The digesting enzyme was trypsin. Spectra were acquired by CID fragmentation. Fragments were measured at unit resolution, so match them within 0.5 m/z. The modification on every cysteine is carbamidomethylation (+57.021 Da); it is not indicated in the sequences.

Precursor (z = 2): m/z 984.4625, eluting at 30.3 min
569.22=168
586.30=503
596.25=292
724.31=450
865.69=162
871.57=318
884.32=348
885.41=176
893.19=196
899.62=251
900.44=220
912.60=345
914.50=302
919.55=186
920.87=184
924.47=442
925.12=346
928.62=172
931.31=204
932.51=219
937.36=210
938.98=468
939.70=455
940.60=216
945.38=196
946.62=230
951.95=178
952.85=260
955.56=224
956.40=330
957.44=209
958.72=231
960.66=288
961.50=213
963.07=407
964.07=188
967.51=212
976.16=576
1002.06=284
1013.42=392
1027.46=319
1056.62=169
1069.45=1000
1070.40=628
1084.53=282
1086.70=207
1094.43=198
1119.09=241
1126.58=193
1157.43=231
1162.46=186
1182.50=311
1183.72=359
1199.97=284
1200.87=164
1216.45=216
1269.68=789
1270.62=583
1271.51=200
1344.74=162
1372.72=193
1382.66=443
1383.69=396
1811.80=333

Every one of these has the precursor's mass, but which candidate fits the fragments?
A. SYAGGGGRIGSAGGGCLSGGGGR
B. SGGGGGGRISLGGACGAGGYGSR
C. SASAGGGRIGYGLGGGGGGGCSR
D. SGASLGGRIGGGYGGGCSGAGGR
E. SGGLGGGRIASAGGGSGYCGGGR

Answer: B
Matched fragment ions of the b and y series: 2 for A, 16 for B, 1 for C, 3 for D and 3 for E.

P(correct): 99%
Fragment matches:
596.25 → y6
724.31 → y8
884.32 → y9
1069.45 → y12
1182.50 → y13
1269.68 → y14
1382.66 → y15
912.60 → y21++
586.30 → b8
956.40 → b12
1013.42 → b13
1084.53 → b14
1372.72 → b17
937.36 → y10-H2O
569.22 → b8-NH3
885.41 → y9 isotope
957.44 → b12 isotope
1070.40 → y12 isotope
1270.62 → y14 isotope
1383.69 → y15 isotope